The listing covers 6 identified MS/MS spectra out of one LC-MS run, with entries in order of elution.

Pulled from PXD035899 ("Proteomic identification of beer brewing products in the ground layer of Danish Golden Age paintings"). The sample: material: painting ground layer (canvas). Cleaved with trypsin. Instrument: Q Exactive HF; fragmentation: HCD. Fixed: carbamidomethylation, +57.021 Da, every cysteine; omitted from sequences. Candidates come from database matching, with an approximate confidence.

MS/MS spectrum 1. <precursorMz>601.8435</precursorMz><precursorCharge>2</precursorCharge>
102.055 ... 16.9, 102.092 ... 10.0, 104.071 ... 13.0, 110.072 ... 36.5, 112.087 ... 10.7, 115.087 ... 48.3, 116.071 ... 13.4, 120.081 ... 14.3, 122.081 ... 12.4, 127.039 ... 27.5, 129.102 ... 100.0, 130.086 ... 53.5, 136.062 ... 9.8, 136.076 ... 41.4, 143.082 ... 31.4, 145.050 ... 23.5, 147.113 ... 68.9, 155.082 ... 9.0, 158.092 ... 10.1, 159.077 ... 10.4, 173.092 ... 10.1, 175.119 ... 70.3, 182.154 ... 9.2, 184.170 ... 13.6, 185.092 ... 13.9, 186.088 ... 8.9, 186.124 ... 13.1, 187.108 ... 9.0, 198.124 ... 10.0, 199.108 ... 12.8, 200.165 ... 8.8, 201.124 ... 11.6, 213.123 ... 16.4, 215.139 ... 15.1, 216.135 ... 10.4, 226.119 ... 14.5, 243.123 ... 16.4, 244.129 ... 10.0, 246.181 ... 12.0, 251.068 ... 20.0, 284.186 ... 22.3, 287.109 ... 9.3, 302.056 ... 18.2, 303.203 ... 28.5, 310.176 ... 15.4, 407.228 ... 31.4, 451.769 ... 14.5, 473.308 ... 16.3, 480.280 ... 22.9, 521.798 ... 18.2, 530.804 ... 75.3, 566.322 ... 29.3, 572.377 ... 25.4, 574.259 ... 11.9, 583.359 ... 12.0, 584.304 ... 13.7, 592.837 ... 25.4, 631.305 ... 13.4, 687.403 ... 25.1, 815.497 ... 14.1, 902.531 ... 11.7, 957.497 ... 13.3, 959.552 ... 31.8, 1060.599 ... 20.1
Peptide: AATGSKDVGLGVK 0.99
Monoisotopic mass: 1201.6667 Da; Explained intensity: 55%; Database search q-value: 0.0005; Protein's organism: Saccharomyces cerevisiae; Neutral mass: 1201.672 Da
Interpreted peaks: 147.113 (y1); 246.181 (y2); 303.203 (y3); 473.308 (y5); 572.377 (y6); 687.403 (y7); 815.497 (y8); 902.531 (y9); 451.769 (y9++); 959.552 (y10); 480.280 (y10++); 1060.599 (y11); 530.804 (y11++); 566.322 (y12++); 143.082 (b2); 244.129 (b3); 631.305 (b7); 957.497 (b11); 129.102 (y1-H2O); 130.086 (y1-NH3); 521.798 (y11-H2O++); 226.119 (b3-H2O); 115.087 (a2); 216.135 (a3); 592.837 (precursor-H2O++); 155.082 (internal AT-H2O); 159.077 (internal TG); 173.092 (internal AT)

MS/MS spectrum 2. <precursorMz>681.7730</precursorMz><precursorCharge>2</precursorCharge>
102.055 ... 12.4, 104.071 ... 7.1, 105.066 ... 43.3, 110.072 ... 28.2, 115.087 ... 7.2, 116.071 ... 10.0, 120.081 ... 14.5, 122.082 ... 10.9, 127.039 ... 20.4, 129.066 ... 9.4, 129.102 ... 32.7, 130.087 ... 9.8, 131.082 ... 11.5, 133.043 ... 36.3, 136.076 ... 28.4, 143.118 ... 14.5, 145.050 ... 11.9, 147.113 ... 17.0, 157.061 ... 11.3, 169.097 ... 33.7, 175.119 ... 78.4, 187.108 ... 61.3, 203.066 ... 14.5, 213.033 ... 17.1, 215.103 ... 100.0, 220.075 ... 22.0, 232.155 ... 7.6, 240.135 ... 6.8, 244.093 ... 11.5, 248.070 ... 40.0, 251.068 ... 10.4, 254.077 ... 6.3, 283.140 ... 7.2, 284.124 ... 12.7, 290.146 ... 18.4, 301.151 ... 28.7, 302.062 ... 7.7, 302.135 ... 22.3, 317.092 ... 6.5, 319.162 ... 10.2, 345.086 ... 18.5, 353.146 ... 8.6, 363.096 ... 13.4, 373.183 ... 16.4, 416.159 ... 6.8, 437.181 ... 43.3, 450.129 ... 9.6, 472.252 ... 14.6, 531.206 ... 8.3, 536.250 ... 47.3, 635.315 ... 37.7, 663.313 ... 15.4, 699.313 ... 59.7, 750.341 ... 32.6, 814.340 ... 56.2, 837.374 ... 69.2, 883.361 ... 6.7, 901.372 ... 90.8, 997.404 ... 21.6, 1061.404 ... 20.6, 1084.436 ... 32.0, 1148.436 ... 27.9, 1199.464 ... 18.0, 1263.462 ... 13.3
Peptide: VDSCSDYVM(ox)DR 0.99
Monoisotopic mass: 1361.5228 Da; Explained intensity: 71%; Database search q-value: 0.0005; Neutral mass: 1361.531 Da
Interpreted peaks: 175.119 (y1); 290.146 (y2); 437.181 (y3); 536.250 (y4); 699.313 (y5); 814.340 (y6); 901.372 (y7); 1061.404 (y8); 531.206 (y8++); 1148.436 (y9); 1263.462 (y10); 215.103 (b2); 302.135 (b3); 373.183 (y3-CH4SO); 472.252 (y4-CH4SO); 635.315 (y5-CH4SO); 750.341 (y6-CH4SO); 837.374 (y7-CH4SO); 883.361 (y7-H2O); 997.404 (y8-CH4SO); 1084.436 (y9-CH4SO); 1199.464 (y10-CH4SO); 284.124 (b3-H2O); 187.108 (a2); 203.066 (internal DS); 220.075 (internal SC-CO); 248.070 (internal SC); 345.086 (internal DSC-H2O); 363.096 (internal DSC); 450.129 (internal DSCS); 133.043 (imm. C(cam)); 136.076 (imm. Y)

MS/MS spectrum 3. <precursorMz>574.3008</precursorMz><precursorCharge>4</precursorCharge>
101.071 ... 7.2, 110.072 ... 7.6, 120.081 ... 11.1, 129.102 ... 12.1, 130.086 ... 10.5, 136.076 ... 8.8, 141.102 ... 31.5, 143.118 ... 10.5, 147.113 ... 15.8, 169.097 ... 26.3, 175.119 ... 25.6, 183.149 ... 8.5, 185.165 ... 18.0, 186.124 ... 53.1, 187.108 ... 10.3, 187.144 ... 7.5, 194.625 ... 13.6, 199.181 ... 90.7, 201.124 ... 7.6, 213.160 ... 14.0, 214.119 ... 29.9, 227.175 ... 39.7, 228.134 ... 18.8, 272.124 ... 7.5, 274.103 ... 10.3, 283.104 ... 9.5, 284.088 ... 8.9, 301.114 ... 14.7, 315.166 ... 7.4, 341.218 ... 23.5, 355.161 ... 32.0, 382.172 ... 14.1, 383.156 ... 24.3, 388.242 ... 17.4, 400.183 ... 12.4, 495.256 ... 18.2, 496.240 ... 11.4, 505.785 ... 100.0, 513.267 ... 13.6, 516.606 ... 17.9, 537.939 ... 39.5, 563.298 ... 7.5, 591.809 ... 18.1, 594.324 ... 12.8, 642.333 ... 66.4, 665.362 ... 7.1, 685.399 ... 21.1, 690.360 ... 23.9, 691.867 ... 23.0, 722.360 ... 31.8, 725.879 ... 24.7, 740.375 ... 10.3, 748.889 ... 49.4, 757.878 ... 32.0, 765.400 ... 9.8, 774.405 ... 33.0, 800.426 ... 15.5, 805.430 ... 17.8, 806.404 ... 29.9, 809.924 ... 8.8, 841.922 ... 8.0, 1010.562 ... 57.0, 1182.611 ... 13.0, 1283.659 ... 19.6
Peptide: QGDVIVAPAGSIM(ox)HLANTDGRR 0.90
Monoisotopic mass: 2293.1597 Da; Explained intensity: 34%; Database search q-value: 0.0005; Neutral mass: 2293.174 Da
Interpreted peaks: 175.119 (y1); 388.242 (y3); 194.625 (y3++); 130.086 (y3+++); 722.360 (y13++); 757.878 (y14++); 806.404 (y15++); 537.939 (y15+++); 841.922 (y16++); 665.362 (y19+++); 301.114 (b3); 400.183 (b4); 513.267 (b5); 690.360 (y13-CH4SO++); 725.879 (y14-CH4SO++); 774.405 (y15-CH4SO++); 809.924 (y16-CH4SO++); 283.104 (b3-H2O); 284.088 (b3-NH3); 382.172 (b4-H2O); 383.156 (b4-NH3); 495.256 (b5-H2O); 496.240 (b5-NH3); 594.324 (b6-H2O); 101.071 (a1); 272.124 (internal GDV); 274.103 (internal TDG); 110.072 (imm. H)

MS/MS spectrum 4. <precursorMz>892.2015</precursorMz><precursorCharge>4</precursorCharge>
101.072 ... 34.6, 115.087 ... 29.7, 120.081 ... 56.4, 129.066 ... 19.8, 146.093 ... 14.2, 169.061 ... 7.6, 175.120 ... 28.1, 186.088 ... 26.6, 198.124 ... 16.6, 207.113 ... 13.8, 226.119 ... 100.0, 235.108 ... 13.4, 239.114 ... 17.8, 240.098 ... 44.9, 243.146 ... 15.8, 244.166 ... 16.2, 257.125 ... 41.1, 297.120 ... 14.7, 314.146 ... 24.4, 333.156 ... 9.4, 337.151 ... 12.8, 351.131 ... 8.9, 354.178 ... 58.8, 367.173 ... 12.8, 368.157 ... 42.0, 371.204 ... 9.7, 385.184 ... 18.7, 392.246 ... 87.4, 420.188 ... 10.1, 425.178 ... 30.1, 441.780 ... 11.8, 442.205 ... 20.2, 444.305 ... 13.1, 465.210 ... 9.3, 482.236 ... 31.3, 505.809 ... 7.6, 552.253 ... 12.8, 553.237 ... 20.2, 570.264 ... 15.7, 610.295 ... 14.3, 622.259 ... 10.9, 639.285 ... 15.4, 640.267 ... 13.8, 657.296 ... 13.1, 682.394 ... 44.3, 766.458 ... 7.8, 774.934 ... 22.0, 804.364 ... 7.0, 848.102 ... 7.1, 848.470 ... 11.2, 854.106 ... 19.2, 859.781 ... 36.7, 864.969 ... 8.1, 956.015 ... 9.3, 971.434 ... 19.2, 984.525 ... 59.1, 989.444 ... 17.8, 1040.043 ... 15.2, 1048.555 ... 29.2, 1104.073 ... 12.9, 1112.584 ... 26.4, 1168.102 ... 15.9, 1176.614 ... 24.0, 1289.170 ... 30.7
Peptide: QQQGQSFGQPQQQQGQSFGQPQQQVPIEIRR 0.99
Monoisotopic mass: 3564.7570 Da; Explained intensity: 86%; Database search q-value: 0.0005; Protein's organism: Triticum aestivum; Neutral mass: 3564.777 Da
Interpreted peaks: 175.120 (y1); 444.305 (y3); 392.246 (y6++); 441.780 (y7++); 505.809 (y8++); 682.394 (y11++); 774.934 (y13++); 848.470 (y14++); 956.015 (y16++); 984.525 (y17++); 1048.555 (y18++); 1112.584 (y19++); 1176.614 (y20++); 1289.170 (y22++); 859.781 (y22+++); 257.125 (b2); 385.184 (b3); 442.205 (b4); 570.264 (b5); 657.296 (b6); 804.364 (b7); 989.444 (b9); 766.458 (y6-NH3); 1040.043 (y18-NH3++); 1104.073 (y19-NH3++); 1168.102 (y20-NH3++); 239.114 (b2-H2O); 240.098 (b2-NH3); 367.173 (b3-H2O); 368.157 (b3-NH3); 425.178 (b4-NH3); 552.253 (b5-H2O); 553.237 (b5-NH3); 639.285 (b6-H2O); 640.267 (b6-NH3); 971.434 (b9-H2O); 101.072 (a1); 186.088 (internal QG); 198.124 (internal QP-CO); 207.113 (internal SF-CO); 226.119 (internal QP); 235.108 (internal SF); 314.146 (internal QQG); 333.156 (internal FGQ); 354.178 (internal QPQ); 420.188 (internal GQSF); 482.236 (internal QPQQ); 610.295 (internal PQQQQ); 120.081 (imm. F)

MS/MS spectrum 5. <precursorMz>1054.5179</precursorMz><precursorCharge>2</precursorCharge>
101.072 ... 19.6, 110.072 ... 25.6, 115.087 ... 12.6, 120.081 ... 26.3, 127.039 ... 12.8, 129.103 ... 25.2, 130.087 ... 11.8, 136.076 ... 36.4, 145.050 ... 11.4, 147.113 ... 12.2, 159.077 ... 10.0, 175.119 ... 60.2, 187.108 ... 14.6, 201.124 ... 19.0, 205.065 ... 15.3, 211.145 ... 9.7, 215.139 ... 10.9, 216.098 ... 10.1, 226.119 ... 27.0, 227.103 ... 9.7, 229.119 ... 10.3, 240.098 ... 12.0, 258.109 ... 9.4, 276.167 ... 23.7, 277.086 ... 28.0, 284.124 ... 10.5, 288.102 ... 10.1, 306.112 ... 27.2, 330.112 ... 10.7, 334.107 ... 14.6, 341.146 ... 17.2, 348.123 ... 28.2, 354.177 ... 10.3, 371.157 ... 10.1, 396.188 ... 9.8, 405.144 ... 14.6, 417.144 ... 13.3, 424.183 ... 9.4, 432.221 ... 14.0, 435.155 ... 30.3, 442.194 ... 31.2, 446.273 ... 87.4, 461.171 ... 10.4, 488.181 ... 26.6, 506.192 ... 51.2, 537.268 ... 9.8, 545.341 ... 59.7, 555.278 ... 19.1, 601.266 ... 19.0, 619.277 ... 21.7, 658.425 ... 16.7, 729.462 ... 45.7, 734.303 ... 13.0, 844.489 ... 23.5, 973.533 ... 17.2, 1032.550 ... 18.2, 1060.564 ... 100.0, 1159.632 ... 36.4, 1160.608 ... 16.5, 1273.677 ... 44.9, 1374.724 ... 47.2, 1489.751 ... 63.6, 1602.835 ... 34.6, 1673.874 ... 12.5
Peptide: TGM(ox)EALDTNVSEDAIVGLTR 0.99
Monoisotopic mass: 2107.0103 Da; Explained intensity: 74%; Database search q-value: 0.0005; Protein's organism: Triticum aestivum; Neutral mass: 2107.021 Da
Interpreted peaks: 175.119 (y1); 276.167 (y2); 446.273 (y4); 545.341 (y5); 658.425 (y6); 729.462 (y7); 844.489 (y8); 973.533 (y9); 1060.564 (y10); 1159.632 (y11); 1273.677 (y12); 1374.724 (y13); 1489.751 (y14); 1602.835 (y15); 1673.874 (y16); 159.077 (b2); 306.112 (b3); 435.155 (b4); 506.192 (b5); 619.277 (b6); 734.303 (b7); 288.102 (b3-H2O); 371.157 (b4-CH4SO); 417.144 (b4-H2O); 442.194 (b5-CH4SO); 488.181 (b5-H2O); 555.278 (b6-CH4SO); 601.266 (b6-H2O); 187.108 (internal VS); 201.124 (internal LD-CO); 205.065 (internal GM(ox)); 215.139 (internal LT); 216.098 (internal TN); 229.119 (internal LD); 277.086 (internal M(ox)E); 330.112 (internal M(ox)EA-H2O); 334.107 (internal GM(ox)E); 348.123 (internal M(ox)EA); 405.144 (internal GM(ox)EA)

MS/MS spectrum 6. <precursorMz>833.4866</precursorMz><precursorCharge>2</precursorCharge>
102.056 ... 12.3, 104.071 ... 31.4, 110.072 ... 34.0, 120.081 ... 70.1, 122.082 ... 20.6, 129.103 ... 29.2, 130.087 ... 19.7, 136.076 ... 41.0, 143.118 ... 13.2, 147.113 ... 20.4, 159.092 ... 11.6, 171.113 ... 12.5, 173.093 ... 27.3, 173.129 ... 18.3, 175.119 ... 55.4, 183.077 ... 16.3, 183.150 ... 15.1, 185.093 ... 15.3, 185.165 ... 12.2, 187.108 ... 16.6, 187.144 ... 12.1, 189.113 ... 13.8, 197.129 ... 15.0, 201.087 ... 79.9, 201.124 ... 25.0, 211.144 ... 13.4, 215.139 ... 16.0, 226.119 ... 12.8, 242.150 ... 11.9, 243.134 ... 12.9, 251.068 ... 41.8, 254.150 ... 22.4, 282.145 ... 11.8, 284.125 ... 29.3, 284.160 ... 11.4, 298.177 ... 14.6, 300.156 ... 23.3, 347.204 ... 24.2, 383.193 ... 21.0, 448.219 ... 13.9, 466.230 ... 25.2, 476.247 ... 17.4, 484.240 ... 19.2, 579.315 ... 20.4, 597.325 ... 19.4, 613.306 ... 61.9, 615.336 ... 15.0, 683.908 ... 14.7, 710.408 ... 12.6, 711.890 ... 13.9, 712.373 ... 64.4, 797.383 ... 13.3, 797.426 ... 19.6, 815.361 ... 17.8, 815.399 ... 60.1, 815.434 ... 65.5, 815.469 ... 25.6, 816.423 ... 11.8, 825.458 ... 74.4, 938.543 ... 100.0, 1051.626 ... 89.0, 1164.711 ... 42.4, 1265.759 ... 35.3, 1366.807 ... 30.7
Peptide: EAVTTLLLLVHEATR 0.99
Monoisotopic mass: 1664.9461 Da; Explained intensity: 57%; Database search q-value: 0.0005; Protein's organism: Triticum aestivum; Neutral mass: 1664.959 Da
Interpreted peaks: 175.119 (y1); 347.204 (y3); 476.247 (y4); 613.306 (y5); 712.373 (y6); 825.458 (y7); 938.543 (y8); 1051.626 (y9); 1164.711 (y10); 1265.759 (y11); 1366.807 (y12); 683.908 (y12++); 201.087 (b2); 300.156 (b3); 615.336 (b6); 183.077 (b2-H2O); 282.145 (b3-H2O); 383.193 (b4-H2O); 484.240 (b5-H2O); 597.325 (b6-H2O); 710.408 (b7-H2O); 102.056 (a1); 173.093 (a2); 143.118 (internal AV-CO); 171.113 (internal AV); 173.129 (internal VT-CO); 187.144 (internal TL-CO); 197.129 (internal TL-H2O); 201.124 (internal VT); 215.139 (internal TL); 110.072 (imm. H)